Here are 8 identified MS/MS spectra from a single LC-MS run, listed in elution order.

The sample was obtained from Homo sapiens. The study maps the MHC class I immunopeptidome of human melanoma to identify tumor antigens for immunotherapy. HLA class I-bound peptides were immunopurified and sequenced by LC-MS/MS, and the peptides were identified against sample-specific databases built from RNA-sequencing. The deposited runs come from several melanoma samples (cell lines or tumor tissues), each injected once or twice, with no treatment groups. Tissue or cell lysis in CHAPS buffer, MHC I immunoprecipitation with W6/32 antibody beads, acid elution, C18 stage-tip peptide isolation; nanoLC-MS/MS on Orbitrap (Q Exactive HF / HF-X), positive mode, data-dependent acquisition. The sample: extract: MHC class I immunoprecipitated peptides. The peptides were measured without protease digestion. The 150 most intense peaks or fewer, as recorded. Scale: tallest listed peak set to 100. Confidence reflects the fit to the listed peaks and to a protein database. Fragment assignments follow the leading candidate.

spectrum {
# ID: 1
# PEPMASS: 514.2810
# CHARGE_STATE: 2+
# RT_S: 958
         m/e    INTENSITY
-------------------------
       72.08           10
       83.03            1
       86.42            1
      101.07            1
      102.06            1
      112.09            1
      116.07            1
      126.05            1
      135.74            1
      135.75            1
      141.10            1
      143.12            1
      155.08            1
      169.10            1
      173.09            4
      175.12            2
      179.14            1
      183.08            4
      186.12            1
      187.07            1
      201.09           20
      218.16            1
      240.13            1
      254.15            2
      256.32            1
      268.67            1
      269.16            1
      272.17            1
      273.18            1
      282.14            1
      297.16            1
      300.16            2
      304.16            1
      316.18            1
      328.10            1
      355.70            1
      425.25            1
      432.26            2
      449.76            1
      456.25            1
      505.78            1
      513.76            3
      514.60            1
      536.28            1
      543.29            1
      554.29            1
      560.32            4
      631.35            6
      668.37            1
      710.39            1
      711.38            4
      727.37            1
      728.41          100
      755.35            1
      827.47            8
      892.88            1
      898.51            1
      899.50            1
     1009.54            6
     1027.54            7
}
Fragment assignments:
y(1)	175.12
y(2)	304.16
y(3)	432.26
y(4)	560.32
y(5)	631.35
y(5)^2+	316.18
y(6)	728.41
y(7)	827.47
y(8)	898.51
y(8)^2+	449.76
b(2)	201.09
b(3)	300.16
y(4)-17	543.29
y(6)-18	710.39
y(6)-17	711.38
y(6)-18^2+	355.70
b(2)-18	183.08
b(3)-18	282.14
a(1)	102.06
a(2)	173.09
PA-28 internal	141.10
PA internal	169.10
PAQ internal	297.16
PAQK internal	425.25
V immonium	72.08
Q immonium	101.07
R-17 immonium	112.09
Sequence: EAVPAQKER - very strong, 99%
Share of listed intensity explained: 87%
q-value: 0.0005
Protein: A-kinase anchor protein 12 (AKAP12, Q02952)

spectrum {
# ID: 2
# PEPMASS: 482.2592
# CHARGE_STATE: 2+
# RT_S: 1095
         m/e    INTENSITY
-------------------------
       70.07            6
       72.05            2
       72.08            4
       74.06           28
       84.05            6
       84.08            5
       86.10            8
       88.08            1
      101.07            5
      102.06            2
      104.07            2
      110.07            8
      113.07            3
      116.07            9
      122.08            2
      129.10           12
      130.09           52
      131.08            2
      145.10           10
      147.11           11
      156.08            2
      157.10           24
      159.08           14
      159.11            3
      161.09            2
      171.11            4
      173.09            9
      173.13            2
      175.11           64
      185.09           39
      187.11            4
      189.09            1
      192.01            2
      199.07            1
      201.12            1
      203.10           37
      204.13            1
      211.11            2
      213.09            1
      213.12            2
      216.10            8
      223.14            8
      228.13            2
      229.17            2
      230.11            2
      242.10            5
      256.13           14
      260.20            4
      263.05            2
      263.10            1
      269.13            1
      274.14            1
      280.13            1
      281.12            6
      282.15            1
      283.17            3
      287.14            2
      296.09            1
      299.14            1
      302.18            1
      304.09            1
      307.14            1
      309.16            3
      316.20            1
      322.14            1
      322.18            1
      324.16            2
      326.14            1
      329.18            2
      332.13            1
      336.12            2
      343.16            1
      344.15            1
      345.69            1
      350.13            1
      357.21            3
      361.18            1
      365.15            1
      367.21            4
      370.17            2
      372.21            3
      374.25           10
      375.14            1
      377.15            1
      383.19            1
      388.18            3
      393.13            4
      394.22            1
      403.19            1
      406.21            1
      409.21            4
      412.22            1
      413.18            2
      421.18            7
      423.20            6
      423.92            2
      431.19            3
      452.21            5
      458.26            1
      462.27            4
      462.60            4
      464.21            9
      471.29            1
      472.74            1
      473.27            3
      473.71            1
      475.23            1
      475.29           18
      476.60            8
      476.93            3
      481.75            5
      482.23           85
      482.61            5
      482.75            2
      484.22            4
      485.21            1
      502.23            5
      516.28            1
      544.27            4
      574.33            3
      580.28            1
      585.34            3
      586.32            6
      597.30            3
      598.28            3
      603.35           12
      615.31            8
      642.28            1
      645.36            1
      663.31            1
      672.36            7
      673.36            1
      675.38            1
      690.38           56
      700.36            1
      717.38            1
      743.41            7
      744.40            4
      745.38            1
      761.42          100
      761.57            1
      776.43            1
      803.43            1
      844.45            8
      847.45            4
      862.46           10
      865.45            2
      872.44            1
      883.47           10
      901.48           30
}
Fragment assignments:
y(1)	147.11
y(2)	260.20
y(3)	374.25
y(4)	475.29
y(5)	603.35
y(5)^2+	302.18
y(6)	690.38
y(6)^2+	345.69
y(7)	761.42
y(8)	862.46
b(2)	203.10
b(3)	274.14
b(4)	361.18
y(1)-18	129.10
y(1)-17	130.09
y(3)-17	357.21
y(4)-17	458.26
y(5)-18	585.34
y(5)-17	586.32
y(6)-18	672.36
y(6)-17	673.36
y(7)-18	743.41
y(7)-17	744.40
y(7)-18^2+	372.21
y(8)-18	844.45
b(2)-18	185.09
b(3)-18	256.13
b(4)-18	343.16
a(1)	74.06
a(2)	175.11
AS-28 internal	131.08
TA-28 internal	145.10
AS internal	159.08
TA internal	173.09
SQ internal	216.10
NI internal	228.13
QT internal	230.11
ASQ-18 internal	269.13
ASQ internal	287.14
TNI internal	329.18
TASQ internal	388.18
SQTN internal	431.19
Q-17 immonium	84.05
K-17 immonium	84.08
L/I immonium	86.10
Q immonium	101.07
Sequence: TTASQTNIK - very strong, 99%
Share of listed intensity explained: 60%
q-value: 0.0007
Protein: U3 small nucleolar RNA-associated protein NOL7 (NOL7, Q9UMY1)

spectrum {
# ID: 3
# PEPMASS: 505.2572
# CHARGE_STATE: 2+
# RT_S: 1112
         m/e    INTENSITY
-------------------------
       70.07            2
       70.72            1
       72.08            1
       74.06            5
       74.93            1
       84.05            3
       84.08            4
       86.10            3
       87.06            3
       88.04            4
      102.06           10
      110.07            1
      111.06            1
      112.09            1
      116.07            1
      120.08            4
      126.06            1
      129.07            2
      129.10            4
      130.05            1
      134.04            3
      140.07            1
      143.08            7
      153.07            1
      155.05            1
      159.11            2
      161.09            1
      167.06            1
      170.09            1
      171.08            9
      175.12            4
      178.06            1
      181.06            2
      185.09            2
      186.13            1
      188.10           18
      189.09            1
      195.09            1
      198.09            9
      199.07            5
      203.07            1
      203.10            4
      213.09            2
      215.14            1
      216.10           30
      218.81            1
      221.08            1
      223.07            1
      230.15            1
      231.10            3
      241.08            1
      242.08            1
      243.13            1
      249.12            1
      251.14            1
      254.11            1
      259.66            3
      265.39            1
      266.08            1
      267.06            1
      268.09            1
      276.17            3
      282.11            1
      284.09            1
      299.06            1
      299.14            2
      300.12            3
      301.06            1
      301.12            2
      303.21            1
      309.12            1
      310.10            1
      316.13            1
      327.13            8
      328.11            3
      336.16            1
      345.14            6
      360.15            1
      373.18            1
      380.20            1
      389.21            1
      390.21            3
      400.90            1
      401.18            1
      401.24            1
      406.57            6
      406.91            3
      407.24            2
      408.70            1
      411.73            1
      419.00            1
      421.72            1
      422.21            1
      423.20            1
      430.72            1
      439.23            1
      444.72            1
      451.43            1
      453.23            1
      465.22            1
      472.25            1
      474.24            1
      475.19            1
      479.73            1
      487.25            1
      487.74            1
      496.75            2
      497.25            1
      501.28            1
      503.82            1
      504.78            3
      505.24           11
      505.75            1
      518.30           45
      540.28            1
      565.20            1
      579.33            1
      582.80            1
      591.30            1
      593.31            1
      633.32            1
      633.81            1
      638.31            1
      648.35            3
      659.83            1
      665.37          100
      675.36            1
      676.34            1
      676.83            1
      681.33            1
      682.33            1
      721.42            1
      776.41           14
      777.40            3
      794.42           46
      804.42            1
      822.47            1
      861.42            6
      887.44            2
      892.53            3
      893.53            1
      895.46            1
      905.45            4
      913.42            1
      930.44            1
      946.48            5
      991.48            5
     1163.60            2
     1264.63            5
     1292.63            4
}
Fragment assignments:
y(1)	175.12
y(2)	276.17
y(3)	390.21
y(4)	518.30
y(4)^2+	259.66
y(5)	665.37
y(6)	794.42
y(7)	895.46
b(2)	216.10
b(3)	345.14
y(3)-17	373.18
y(4)-17	501.28
y(4)-17^2+	251.14
y(5)-17	648.35
y(6)-18	776.41
y(6)-17	777.40
y(7)-18^2+	439.23
b(2)-18	198.09
b(2)-17	199.07
b(3)-18	327.13
b(3)-17	328.11
b(4)-17	475.19
a(1)	87.06
a(2)	188.10
p-17^2+	496.75
TE-28 internal	203.10
TE-18 internal	213.09
TE internal	231.10
T immonium	74.06
E-18 immonium	84.05
K-17 immonium	84.08
E immonium	102.06
R-17 immonium	112.09
F immonium	120.08
p-17^2+ M+1	497.25
Sequence: NTEFKNTR - very strong, 99%
Share of listed intensity explained: 68%
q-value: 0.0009
Protein: Vimentin (VIM, P08670)

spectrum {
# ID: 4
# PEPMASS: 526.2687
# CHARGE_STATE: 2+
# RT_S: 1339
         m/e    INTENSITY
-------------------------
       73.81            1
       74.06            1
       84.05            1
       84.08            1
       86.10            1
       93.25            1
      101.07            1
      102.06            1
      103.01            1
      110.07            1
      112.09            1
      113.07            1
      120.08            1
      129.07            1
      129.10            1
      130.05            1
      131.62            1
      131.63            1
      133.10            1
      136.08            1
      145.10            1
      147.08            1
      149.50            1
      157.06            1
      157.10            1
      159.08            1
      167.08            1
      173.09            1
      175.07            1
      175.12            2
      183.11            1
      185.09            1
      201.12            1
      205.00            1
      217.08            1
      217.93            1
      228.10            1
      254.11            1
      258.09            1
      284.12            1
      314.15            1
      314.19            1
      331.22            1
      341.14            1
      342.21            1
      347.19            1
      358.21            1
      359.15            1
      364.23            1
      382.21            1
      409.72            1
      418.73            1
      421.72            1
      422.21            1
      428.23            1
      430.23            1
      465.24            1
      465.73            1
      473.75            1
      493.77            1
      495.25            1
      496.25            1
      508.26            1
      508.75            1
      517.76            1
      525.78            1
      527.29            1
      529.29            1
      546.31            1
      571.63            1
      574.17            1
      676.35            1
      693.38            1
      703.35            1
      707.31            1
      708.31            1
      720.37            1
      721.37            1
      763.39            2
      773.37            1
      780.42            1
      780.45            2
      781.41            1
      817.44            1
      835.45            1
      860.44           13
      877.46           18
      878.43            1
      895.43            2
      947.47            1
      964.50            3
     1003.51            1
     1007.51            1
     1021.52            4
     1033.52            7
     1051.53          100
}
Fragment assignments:
y(1)	175.12
y(2)	331.22
y(4)	546.31
y(5)	693.38
y(5)^2+	347.19
y(6)	780.42
y(7)	877.46
y(8)	964.50
b(2)	175.07
b(4)	359.15
y(2)-17	314.19
y(3)-17	428.23
y(4)-17	529.29
y(5)-17	676.35
y(6)-17	763.39
y(7)-17	860.44
y(7)-18^2+	430.23
y(8)-17	947.47
y(8)-18^2+	473.75
b(2)-18	157.06
b(3)-18	254.11
b(4)-18	341.14
a(2)	147.08
p-17^2+	517.76
p	1051.53
PSFTNR internal	703.35
T immonium	74.06
R-17 immonium	112.09
F immonium	120.08
Sequence: SSPSFTNRR - strong, 90%
Share of listed intensity explained: 83%
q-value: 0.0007
Protein: Leucine zipper protein 1 (LUZP1, Q86V48)

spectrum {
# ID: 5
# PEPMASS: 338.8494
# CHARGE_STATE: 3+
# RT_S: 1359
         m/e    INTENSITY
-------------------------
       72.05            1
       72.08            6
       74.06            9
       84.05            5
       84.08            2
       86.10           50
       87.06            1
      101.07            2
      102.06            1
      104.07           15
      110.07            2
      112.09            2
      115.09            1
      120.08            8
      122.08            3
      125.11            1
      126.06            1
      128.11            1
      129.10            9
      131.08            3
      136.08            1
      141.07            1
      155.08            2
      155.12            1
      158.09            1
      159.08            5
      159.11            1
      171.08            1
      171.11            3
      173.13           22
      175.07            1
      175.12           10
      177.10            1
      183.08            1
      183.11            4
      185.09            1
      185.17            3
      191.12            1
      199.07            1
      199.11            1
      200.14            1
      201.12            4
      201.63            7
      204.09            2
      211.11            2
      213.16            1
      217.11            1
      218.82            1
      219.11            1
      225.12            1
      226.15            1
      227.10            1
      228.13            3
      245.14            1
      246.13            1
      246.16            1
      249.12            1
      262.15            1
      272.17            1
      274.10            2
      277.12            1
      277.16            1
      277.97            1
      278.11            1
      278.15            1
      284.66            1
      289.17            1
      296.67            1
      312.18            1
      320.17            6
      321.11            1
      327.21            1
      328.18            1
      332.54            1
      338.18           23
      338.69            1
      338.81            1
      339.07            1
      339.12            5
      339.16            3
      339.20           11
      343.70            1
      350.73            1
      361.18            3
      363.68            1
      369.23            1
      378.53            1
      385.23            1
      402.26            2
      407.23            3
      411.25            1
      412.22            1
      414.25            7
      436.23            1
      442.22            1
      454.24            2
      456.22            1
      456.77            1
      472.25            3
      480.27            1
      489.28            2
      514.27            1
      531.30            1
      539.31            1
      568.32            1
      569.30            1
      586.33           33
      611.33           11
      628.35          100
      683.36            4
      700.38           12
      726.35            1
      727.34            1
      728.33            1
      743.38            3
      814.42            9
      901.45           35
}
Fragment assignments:
y(1)	175.12
y(3)	402.26
y(3)^2+	201.63
y(4)	531.30
y(5)	628.35
y(6)	743.38
y(7)	814.42
y(8)	901.45
b(2)	201.12
y(1)-17	158.09
y(3)-17	385.23
y(4)-17	514.27
y(5)-17	611.33
y(6)-17	726.35
y(6)-17^2+	363.68
y(8)-18^2+	442.22
b(2)-18	183.11
a(2)	173.13
SA-28 internal	131.08
SA-18 internal	141.07
SA internal	159.08
PE-28 internal	199.11
PE internal	227.10
SAD internal	274.10
PEAR internal	454.24
E-18 immonium	84.05
L/I immonium	86.10
E immonium	102.06
R-17 immonium	112.09
Sequence: LSADPEARR - very strong, 99%
Share of listed intensity explained: 56%
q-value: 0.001
Protein: Zinc finger protein 592 (ZNF592, Q92610)

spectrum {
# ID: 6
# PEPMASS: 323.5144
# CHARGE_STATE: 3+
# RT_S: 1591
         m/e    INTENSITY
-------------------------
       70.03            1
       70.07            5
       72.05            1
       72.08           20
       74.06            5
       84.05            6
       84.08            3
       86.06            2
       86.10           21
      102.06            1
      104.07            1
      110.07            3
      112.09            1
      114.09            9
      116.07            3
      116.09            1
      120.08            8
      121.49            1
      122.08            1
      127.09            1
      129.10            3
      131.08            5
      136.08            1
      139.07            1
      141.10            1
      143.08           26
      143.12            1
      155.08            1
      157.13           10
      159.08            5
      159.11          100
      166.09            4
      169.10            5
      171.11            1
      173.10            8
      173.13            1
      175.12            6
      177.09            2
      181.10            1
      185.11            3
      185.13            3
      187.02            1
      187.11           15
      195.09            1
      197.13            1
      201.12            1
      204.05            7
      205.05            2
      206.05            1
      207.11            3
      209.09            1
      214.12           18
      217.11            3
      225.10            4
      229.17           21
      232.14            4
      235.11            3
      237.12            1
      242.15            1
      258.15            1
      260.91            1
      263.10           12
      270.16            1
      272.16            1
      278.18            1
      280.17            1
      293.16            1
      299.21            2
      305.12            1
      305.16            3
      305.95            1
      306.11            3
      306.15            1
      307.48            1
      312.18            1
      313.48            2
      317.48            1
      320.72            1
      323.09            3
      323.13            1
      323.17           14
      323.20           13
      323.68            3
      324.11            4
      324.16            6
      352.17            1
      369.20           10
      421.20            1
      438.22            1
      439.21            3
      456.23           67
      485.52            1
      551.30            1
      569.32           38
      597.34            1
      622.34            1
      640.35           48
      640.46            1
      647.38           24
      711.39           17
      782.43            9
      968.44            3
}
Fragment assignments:
y(1)	175.12
y(2)	232.14
y(3)	369.20
y(3)^2+	185.11
y(4)	456.23
y(5)	569.32
y(6)	640.35
y(7)	711.39
y(8)	782.43
b(2)	187.11
b(3)	258.15
y(3)-17	352.17
y(4)-18	438.22
y(4)-17	439.21
y(6)-18	622.34
b(2)-18	169.10
a(2)	159.11
AA internal	143.08
VA-28 internal	143.12
AI-28 internal	157.13
VA internal	171.11
IS-28 internal	173.13
AI internal	185.13
HG internal	195.09
IS internal	201.12
AAA internal	214.12
SH internal	225.10
VAA internal	242.15
V immonium	72.08
L/I immonium	86.10
H immonium	110.07
R-17 immonium	112.09
Sequence: SVAAAISHGR - very strong, 99%
Share of listed intensity explained: 66%
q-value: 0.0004
Protein: Large ribosomal subunit protein bL17m (MRPL17, Q9NRX2)

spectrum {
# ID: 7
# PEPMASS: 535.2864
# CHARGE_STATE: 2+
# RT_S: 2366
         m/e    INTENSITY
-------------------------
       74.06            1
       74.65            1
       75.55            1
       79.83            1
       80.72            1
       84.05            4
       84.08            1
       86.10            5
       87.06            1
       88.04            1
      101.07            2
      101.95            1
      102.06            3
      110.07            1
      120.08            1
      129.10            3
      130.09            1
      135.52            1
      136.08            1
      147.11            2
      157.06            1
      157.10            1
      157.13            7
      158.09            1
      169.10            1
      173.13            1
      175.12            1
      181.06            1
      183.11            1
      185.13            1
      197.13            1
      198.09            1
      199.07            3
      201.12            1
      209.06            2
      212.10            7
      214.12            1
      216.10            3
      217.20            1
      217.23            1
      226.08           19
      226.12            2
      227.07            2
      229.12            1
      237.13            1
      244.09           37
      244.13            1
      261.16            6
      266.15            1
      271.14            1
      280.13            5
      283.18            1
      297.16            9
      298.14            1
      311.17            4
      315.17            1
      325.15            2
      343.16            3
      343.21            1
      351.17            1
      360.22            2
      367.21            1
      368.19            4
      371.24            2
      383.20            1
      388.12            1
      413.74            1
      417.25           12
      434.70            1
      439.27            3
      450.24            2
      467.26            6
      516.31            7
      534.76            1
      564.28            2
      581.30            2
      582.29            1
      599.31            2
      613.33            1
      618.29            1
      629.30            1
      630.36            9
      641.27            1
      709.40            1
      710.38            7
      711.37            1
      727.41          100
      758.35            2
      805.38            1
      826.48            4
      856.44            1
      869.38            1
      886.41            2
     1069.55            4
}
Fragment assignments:
y(1)	147.11
y(2)	261.16
y(3)	360.22
y(4)	417.25
y(5)	516.31
y(6)	630.36
y(7)	727.41
y(8)	826.48
y(8)^2+	413.74
b(2)	244.09
b(3)	343.16
y(1)-18	129.10
y(1)-17	130.09
y(6)-17	613.33
y(7)-17	710.38
b(2)-18	226.08
b(2)-17	227.07
b(3)-18	325.15
a(1)	102.06
a(2)	216.10
a(3)	315.17
VG internal	157.10
VP internal	197.13
PN internal	212.10
NV internal	214.12
NVG internal	271.14
NVP internal	311.17
PNVG internal	368.19
PNVGV internal	467.26
PNVGVN internal	581.30
E-18 immonium	84.05
K-17 immonium	84.08
N immonium	87.06
Sequence: ENVPNVGVNK - very strong, 99%
Share of listed intensity explained: 76%
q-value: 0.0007
Protein: Biliverdin reductase A (BLVRA, P53004)

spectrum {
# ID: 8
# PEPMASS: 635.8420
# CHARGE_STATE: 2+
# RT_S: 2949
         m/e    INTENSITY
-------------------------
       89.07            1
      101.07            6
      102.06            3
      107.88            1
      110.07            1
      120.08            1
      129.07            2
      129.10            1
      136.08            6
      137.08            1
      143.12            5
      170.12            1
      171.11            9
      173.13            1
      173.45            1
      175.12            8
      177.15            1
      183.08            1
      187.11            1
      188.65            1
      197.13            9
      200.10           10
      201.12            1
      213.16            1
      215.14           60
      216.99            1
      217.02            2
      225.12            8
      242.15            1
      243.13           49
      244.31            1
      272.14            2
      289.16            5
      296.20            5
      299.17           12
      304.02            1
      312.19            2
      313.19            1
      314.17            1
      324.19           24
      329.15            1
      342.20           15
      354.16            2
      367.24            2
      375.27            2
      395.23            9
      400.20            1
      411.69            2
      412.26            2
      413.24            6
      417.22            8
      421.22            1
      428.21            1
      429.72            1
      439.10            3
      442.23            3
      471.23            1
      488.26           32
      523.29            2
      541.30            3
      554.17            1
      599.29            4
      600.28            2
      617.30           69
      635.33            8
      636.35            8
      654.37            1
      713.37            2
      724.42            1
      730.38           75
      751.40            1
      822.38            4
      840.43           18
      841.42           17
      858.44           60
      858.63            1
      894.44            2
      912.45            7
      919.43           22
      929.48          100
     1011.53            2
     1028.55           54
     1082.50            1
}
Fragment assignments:
y(1)	175.12
y(2)	289.16
y(3)	417.22
y(4)	488.26
y(5)	617.30
y(6)	730.38
y(7)	858.44
y(7)^2+	429.72
y(8)	929.48
y(9)	1028.55
b(2)	243.13
b(3)	342.20
b(4)	413.24
b(5)	541.30
y(2)-17	272.14
y(3)-17	400.20
y(4)-17	471.23
y(5)-18	599.29
y(5)-17	600.28
y(6)-17	713.37
y(7)-18	840.43
y(7)-17	841.42
y(7)-17^2+	421.22
y(8)-17	912.45
y(9)-17	1011.53
b(2)-18	225.12
b(3)-18	324.19
b(4)-18	395.23
b(5)-18	523.29
a(1)	102.06
a(2)	215.14
VA-28 internal	143.12
VA internal	171.11
AQ internal	200.10
IV internal	213.16
QI internal	242.15
VAQ internal	299.17
AQI internal	313.19
IEA internal	314.17
EAQ internal	329.15
IVAQ internal	412.26
AQIE internal	442.23
Q immonium	101.07
Sequence: EIVAQIEAQNR - very strong, 99%
Share of listed intensity explained: 87%
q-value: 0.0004
Protein: AP-3 complex subunit sigma-2 (AP3S2, P59780)